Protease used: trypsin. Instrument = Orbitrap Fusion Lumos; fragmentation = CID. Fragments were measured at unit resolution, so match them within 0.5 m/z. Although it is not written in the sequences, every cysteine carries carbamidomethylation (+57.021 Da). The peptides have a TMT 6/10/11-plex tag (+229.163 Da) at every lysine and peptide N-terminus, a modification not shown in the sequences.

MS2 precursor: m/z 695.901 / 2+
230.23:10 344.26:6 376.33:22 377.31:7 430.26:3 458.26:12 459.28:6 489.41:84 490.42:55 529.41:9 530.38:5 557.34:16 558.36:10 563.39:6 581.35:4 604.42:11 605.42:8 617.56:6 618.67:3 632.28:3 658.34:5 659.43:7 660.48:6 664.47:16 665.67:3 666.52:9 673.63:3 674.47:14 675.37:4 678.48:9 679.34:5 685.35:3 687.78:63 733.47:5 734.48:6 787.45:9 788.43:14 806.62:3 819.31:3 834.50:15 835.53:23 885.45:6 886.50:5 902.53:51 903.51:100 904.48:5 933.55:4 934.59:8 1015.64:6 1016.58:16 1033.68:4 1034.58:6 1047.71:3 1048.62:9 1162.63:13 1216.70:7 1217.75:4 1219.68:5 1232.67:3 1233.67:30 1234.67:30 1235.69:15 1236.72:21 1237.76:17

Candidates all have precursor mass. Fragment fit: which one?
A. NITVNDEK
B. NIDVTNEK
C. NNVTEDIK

Result: C, NNVTEDIK. In terms of matched b and y ions, the counts are 8 for A, 7 for B and 14 for C.

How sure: very high
Ion assignments: 489.41 y2, 687.78 parent-NH3^2, 902.53 b6, 376.33 y1, 557.34 b3, 834.50 y5, 458.26 b2, 604.42 y3, 787.45 b5, 529.41 a3, 377.31 y1 iso1, 344.26 b1, 885.45 b6-NH3, 1015.64 b7, 733.47 y4, 658.34 b4, 933.55 y6, 430.26 a2, 1047.71 y7